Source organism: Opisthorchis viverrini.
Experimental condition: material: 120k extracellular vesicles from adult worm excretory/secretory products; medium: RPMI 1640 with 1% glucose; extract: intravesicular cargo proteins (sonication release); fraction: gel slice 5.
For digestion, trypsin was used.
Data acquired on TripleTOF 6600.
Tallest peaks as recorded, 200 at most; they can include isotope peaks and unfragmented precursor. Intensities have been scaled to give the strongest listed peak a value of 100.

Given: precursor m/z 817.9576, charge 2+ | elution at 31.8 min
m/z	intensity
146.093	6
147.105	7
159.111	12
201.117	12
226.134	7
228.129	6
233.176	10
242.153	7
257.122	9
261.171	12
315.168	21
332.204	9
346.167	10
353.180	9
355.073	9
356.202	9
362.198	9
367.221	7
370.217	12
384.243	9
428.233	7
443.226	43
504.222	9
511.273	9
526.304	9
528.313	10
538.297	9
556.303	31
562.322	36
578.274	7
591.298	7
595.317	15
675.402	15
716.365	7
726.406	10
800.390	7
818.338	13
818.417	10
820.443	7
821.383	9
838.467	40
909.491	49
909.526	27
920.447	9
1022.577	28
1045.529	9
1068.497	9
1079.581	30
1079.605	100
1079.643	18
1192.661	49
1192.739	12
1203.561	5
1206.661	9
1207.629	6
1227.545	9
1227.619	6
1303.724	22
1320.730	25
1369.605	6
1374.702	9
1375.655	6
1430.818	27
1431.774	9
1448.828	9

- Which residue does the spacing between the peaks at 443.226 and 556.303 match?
  The interval measures 113.077 and matches leucine or isoleucine (L/I), residue mass 113.084.

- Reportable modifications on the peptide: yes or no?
  None.

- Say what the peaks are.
  y3 +TNK 362.198
y5 +SL 562.322
y6 +L 675.402
y7 +Y 838.467
y8 +A 909.491
y9 +I 1022.577
y10 +G 1079.605
y11 +L 1192.661
y12 +Q 1320.730
y13 +Q 1448.828
b3 +SVQ 315.168
b4 +Q 443.226
b5 +L 556.303
b7 +GI 726.406
b13 1374.702
y7-H2O 820.443
y12-NH3 1303.724
y13-H2O 1430.818
y13-NH3 1431.774
y13-NH3²⁺ 716.365
b5-H2O 538.297
b6-H2O 595.317
a2 159.111
a5 528.313
int(VQ) 228.129
int(QL) 242.153
int(QQ) 257.122

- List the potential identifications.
  - SVQQLGIAYLSLTNK (prob. 0.99)

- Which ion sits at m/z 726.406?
  The peak at m/z 726.406 is assigned to b7, which represents the first 7 residues (SVQQLGI), charge 1+.

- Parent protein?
  TROVE domain-containing protein (T265_00630, A0A075A2B9), residues 1894 to 1908.